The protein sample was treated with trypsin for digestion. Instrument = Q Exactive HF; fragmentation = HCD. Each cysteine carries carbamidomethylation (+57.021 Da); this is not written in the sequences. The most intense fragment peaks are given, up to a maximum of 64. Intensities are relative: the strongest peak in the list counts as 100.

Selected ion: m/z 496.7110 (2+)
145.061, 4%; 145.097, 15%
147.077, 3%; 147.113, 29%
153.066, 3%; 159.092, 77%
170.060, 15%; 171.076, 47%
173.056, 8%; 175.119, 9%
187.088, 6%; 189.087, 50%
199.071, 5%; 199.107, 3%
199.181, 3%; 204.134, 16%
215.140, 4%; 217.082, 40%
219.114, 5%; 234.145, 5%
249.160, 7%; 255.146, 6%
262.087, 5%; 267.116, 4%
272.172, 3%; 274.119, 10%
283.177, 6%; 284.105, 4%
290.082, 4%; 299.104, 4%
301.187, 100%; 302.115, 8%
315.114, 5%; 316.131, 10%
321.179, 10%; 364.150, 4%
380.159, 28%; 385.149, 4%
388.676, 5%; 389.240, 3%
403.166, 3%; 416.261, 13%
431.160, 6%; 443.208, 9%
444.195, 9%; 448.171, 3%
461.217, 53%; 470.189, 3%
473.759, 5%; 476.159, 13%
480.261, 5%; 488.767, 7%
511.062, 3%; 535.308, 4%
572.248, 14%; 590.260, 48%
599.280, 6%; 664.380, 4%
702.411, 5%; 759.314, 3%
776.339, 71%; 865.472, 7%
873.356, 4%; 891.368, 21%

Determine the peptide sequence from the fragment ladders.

The precursor's neutral mass is 991.407 Da, given m/z 496.7110 and charge 2+.

y series from the C-terminal end, starting value H2O + H+ (19.018):
y1 147.113: +128.095 = K
y2 204.134: +57.021 = G
y3 301.187: +97.053 = P
y4 461.217: +160.030 = C(+57.02)
y5 590.260: +129.043 = E
y6 776.339: +186.079 = W
y7 891.368: +115.029 = D
Last y ion to MH+: 101.05 = T

The peptide TDWECPGK is the match, with a theoretical mass of 991.407 Da.

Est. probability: 99%
Peaks accounted for: 147.113 (y1); 159.092 (imm(W)); 189.087 (a2); 199.071 (b2-H2O); 204.134 (y2); 217.082 (b2); 262.087 (EC-CO internal); 274.119 (DW-CO internal); 283.177 (y3-H2O); 290.082 (EC internal); 301.187 (y3); 302.115 (DW internal); 315.114 (CPG internal); 316.131 (WE internal); 380.159 (y6-NH3++); 385.149 (b3-H2O); 388.676 (y6++); 443.208 (y4-H2O); 444.195 (y4-NH3); 461.217 (y4); 476.159 (WEC internal); 572.248 (y5-H2O); 590.260 (y5); 759.314 (y6-NH3); 776.339 (y6); 873.356 (y7-H2O); 891.368 (y7)